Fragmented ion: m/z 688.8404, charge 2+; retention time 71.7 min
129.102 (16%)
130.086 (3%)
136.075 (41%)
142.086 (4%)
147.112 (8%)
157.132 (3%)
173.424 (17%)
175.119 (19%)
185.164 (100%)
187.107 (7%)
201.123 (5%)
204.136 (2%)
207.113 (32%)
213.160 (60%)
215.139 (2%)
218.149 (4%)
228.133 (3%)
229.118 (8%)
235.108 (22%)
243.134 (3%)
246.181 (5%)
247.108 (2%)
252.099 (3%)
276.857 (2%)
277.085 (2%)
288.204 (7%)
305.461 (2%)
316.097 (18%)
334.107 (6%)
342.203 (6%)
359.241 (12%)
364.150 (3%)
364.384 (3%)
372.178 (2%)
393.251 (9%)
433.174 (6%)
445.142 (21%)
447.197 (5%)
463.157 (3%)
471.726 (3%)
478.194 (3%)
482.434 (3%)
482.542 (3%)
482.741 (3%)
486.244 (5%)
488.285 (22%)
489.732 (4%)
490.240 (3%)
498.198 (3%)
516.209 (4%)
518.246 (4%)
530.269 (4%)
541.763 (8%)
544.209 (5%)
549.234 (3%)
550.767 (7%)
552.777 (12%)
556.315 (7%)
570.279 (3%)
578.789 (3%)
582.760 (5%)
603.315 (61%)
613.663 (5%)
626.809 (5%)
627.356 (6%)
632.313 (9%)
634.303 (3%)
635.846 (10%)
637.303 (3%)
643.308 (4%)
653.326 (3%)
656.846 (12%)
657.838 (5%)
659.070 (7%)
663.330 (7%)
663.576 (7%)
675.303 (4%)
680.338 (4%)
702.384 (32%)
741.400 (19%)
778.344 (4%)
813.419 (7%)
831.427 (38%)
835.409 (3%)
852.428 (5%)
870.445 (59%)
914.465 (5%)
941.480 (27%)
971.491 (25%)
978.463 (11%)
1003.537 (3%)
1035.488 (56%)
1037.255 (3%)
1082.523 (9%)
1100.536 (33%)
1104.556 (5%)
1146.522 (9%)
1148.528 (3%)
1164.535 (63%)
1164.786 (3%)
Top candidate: LVEGM[Oxidation]EVDEAIR, 99%
Formula: C57H97N15O22S | Calculated mass: 1375.6653 Da | Precursor mass error: +0.7 ppm | Explained intensity: 54% | Backbone bonds with an ion: 11 of 11 | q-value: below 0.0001 | Order taken from the database: none
Fragment assignments: 175.119 [y1], 185.164 [a2], 201.123 [internal-VE-CO], 213.160 [b2], 229.118 [internal-VE], 277.085 [internal-M[Oxidation]E], 288.204 [y2], 316.097 [internal-EGM[Oxidation]-H2O], 334.107 [internal-EGM[Oxidation]], 342.203 [b3], 359.241 [y3], 433.174 [internal-VEGM[Oxidation]], 486.244 [y9-CH4SO++], 488.285 [y4], 489.732 [y8++], 518.246 [y9++], 550.767 [y10-CH4SO++], 582.760 [y10++], 603.315 [y5], 632.313 [y11++], 656.846 [p-CH4SO++], 675.303 [b6], 680.338 [p-NH3++], 702.384 [y6], 813.419 [y7-H2O], 831.427 [y7], 914.465 [y8-CH4SO], 971.491 [y9-CH4SO], 978.463 [y8], 1035.488 [y9], 1146.522 [y10-H2O], 1164.535 [y10]

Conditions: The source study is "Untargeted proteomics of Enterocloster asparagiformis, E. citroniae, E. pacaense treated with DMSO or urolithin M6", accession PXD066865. Digestion of the proteins employed trypsin. Instrument for these spectra: Orbitrap Fusion.